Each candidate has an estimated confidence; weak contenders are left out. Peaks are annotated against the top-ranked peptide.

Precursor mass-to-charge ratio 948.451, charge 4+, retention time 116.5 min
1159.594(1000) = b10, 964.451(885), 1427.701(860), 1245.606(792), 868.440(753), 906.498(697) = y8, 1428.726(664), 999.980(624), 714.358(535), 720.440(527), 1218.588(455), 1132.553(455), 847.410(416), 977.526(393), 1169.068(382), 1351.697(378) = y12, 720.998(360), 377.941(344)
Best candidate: RGWVPASYLEPLDSPDEAEDPDPNYAGEPYVTIK 0.60
Neutral mass: 3789.775 Da

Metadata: Taxon: Mus musculus. Proteins were digested with trypsin. Precursors were fragmented using HCD; instrument: Orbitrap Exploris 480.